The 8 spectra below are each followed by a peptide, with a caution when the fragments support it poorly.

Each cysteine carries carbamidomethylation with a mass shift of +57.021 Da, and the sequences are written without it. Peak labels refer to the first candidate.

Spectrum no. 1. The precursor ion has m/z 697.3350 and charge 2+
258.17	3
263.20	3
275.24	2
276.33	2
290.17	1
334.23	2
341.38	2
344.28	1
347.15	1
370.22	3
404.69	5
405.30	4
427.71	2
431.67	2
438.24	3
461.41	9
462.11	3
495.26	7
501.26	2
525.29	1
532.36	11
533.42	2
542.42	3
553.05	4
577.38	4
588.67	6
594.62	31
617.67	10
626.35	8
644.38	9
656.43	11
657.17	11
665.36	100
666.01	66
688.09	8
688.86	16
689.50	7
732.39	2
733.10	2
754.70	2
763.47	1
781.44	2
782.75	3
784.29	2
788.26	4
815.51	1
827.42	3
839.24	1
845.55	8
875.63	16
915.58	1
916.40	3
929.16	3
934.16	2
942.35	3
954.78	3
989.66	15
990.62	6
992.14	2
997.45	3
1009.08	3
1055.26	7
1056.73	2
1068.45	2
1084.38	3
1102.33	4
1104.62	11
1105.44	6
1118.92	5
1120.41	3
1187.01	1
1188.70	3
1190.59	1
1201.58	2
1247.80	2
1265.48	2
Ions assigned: [(275.24, "y2 +KK"), (461.41, "y4 +GE"), (532.36, "y5 +A"), (875.63, "y8 +SE[+14.0157]I"), (989.66, "y9 +N"), (1104.62, "y10 +D"), (553.05, "y10++"), (405.30, "b4"), (1247.80, "b12"), (617.67, "y11-H2O++"), (732.39, "b7-NH3"), (845.55, "b8-NH3"), (916.40, "b9-NH3"), (533.42, "y5 13C"), (1105.44, "y10 13C")]
Best match: AAM[+15.9949]DNSE[+14.0157]IAGEKK
Match probability: 90%
Modified residues: oxidation on M3 and methylation on E7; Calculated monoisotopic mass: 1392.6555 Da; Organism: Homo sapiens; Neutral mass: 1392.655 Da

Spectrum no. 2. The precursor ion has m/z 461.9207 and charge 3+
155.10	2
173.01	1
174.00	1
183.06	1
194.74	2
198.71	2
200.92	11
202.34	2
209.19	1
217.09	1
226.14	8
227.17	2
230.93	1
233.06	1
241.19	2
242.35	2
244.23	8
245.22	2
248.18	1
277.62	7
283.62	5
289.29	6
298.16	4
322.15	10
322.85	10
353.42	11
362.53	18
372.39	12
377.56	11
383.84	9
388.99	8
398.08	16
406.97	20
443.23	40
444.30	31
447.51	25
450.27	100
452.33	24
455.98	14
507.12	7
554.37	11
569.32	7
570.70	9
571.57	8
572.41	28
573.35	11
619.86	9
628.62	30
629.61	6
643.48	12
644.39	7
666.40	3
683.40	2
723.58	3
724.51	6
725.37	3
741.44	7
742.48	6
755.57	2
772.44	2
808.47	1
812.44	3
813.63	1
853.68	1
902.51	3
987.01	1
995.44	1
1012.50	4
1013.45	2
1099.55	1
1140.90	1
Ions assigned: [(244.23, "y2 +PK"), (372.39, "y3 +K"), (443.23, "y4 +A"), (572.41, "y5 +E"), (643.48, "y6 +A"), (322.15, "y6++"), (772.44, "y7 +E"), (741.44, "b6"), (812.44, "b7 +A"), (406.97, "b7++"), (1012.50, "b9 +EA"), (570.70, "b10++ +K"), (226.14, "y2-H2O"), (554.37, "y5-H2O"), (724.51, "b6-NH3"), (455.98, "parent-H2O+++"), (573.35, "y5 13C"), (725.37, "b6-NH3 13C"), (813.63, "b7 13C"), (1013.45, "b9 13C")]
Best match: [+26.0157]-KKAEEEAEAKPK
Match probability: 80%
Neutral mass: 1382.740 Da

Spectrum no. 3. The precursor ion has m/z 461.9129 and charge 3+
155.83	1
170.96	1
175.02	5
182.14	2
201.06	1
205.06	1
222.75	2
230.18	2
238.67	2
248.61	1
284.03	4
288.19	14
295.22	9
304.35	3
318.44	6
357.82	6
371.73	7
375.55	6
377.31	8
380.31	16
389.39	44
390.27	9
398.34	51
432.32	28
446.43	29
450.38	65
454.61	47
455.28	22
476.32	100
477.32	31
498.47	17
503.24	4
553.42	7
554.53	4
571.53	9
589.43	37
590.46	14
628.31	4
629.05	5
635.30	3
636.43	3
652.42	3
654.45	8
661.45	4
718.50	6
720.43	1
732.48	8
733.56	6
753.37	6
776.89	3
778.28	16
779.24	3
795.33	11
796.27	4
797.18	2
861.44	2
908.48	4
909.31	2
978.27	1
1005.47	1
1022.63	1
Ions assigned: [(175.02, "y1 +R"), (288.19, "y2 +L"), (389.39, "y3 +T"), (476.32, "y4 +S"), (589.43, "y5 +I"), (295.22, "y5++"), (732.48, "y6 +E[+14.0157]"), (861.44, "y7 +E"), (571.53, "y9++ +HE[+14.0157]"), (628.31, "y10++ +N"), (380.31, "b3 +KNH"), (652.42, "b5 +E[+14.0157]E"), (795.33, "b6 +E[+14.0157]"), (398.34, "b6++"), (908.48, "b7 +I"), (454.61, "b7++"), (498.47, "b8++ +S"), (357.82, "y6-H2O++"), (635.30, "b5-NH3"), (390.27, "y3 13C"), (477.32, "y4 13C"), (590.46, "y5 13C"), (796.27, "b6 13C"), (909.31, "b7 13C")]
Best match: KNHE[+14.0157]EE[+14.0157]ISTLR
Match probability: 70%
Runners-up: KNHEE[+14.0157]E[+14.0157]ISTLR, 15%
Organism: Homo sapiens; Neutral mass: 1382.717 Da

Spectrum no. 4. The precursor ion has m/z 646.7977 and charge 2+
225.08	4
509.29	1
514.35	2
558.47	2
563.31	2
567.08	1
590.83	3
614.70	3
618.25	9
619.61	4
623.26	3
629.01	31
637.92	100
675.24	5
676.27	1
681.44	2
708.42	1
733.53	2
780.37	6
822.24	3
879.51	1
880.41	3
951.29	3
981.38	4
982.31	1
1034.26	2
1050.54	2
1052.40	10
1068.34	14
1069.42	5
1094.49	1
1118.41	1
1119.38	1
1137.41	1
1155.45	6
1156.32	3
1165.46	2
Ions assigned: [(618.25, "y5"), (880.41, "y7 +FD"), (981.38, "y8 +T"), (1068.34, "y9 +S"), (1155.45, "y10 +S"), (225.08, "b2 +HS"), (675.24, "b6"), (1118.41, "b10"), (637.92, "parent-H2O++"), (676.27, "b6 13C"), (982.31, "y8 13C"), (1069.42, "y9 13C"), (1119.38, "b10 13C"), (1156.32, "y10 13C")]
Best match: HSSTFDQTAE[+14.0157]R
Match probability: 90%
Modified residues: methylation on E10; Calculated monoisotopic mass: 1291.5793 Da; Organism: Homo sapiens; Neutral mass: 1291.581 Da

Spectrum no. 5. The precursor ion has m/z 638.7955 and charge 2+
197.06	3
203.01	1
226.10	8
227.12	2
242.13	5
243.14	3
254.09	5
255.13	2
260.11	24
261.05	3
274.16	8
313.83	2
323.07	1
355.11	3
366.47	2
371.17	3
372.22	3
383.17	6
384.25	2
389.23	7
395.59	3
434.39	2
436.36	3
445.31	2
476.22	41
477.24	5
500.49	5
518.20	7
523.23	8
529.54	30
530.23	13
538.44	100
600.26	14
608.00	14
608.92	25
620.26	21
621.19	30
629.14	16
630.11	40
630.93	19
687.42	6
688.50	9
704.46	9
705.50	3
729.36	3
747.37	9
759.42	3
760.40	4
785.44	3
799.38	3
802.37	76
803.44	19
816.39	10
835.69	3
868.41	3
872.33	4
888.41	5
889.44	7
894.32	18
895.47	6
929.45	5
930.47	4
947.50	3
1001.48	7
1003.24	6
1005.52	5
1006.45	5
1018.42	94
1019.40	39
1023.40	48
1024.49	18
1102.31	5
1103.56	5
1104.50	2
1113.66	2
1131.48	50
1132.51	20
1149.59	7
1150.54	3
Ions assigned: [(274.16, "y2 +VR"), (389.23, "y3 +D"), (518.20, "y4 +E"), (747.37, "y6 +TQ"), (894.32, "y7 +M[+15.9949]"), (1023.40, "y8 +E"), (254.09, "b2 +[+26.0157]-NI"), (383.17, "b3 +E"), (530.23, "b4 +M[+15.9949]"), (759.42, "b6 +TQ"), (888.41, "b7 +E"), (1003.24, "b8 +D"), (1102.31, "b9 +V"), (371.17, "y3-H2O"), (729.36, "y6-H2O"), (1005.52, "y8-H2O"), (226.10, "a2"), (355.11, "a3"), (630.11, "parent-H2O++"), (895.47, "y7 13C"), (1024.49, "y8 13C")]
Best match: [+26.0157]-NIEM[+15.9949]TQEDVR
Match probability: 85%
Modified residues: an acetaldehyde adduct on the N-terminus and oxidation on M4; Calculated monoisotopic mass: 1275.5765 Da; Organism: Homo sapiens; Neutral mass: 1275.576 Da

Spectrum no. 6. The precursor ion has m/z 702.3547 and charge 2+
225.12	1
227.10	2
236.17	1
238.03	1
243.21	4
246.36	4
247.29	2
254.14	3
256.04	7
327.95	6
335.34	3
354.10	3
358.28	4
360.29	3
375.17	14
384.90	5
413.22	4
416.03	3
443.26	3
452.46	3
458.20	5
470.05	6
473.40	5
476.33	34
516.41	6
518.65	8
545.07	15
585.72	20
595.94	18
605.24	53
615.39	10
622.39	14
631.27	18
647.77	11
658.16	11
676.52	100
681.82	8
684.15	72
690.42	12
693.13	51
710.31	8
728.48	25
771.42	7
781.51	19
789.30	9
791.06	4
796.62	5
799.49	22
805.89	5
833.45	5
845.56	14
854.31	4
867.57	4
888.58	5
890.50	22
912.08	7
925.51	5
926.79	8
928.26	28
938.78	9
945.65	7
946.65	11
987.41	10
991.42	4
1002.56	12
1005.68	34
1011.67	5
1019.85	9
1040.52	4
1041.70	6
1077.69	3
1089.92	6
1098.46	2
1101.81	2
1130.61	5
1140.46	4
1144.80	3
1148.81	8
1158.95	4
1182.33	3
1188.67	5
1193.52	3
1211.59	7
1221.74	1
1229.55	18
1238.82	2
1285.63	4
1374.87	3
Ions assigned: nothing assigned
Best match: not identified
Neutral mass: 1402.695 Da

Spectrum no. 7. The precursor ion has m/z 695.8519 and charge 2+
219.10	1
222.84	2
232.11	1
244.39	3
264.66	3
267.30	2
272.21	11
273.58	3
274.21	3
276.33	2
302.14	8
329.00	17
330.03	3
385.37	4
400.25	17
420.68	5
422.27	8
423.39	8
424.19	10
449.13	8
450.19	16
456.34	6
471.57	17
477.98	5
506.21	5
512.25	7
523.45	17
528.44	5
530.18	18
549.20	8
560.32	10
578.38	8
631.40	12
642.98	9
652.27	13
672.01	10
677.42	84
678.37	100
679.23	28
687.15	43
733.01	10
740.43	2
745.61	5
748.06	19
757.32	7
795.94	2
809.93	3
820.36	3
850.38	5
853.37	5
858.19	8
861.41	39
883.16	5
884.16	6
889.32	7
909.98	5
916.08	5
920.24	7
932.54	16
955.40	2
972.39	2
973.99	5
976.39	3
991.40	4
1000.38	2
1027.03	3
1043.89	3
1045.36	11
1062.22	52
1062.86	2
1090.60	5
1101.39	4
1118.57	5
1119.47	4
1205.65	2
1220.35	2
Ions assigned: [(272.21, "y2 +PR"), (329.00, "y3 +G"), (400.25, "y4 +A"), (748.06, "y7 +NYA"), (861.41, "y8 +L"), (932.54, "y9 +A"), (523.45, "y10++ +L"), (530.18, "b5"), (757.32, "b7 +LN"), (920.24, "b8 +Y"), (991.40, "b9 +A"), (1062.22, "b10 +A"), (512.25, "b5-H2O"), (740.43, "b7-NH3"), (1101.39, "b11-H2O"), (1045.36, "y10 or b10-NH3"), (687.15, "parent-H2O++")]
Best match: [+42.0106]-ESSLALNYAAGPR
Match probability: 40%
Neutral mass: 1389.689 Da

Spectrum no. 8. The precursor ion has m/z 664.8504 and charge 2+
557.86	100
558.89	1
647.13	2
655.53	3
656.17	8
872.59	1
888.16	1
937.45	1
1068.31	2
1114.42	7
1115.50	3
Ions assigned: [(1114.42, "y9"), (557.86, "y9++"), (1068.31, "b9"), (655.53, "parent-H2O++"), (1115.50, "y9 13C")]
Best match: LTPEE[+14.0157]EEILNK
Match probability: 10%
Runners-up: LTPEEE[+14.0157]EILNK, 10%; LTPEEEE[+14.0157]ILNK, 10%
Neutral mass: 1327.686 Da

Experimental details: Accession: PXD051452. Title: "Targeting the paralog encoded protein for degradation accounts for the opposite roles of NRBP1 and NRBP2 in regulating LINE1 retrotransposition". The biological material was derived from Homo sapiens. Digestion of the proteins employed trypsin. Low-resolution MS/MS; allow 0.5 m/z on fragment masses.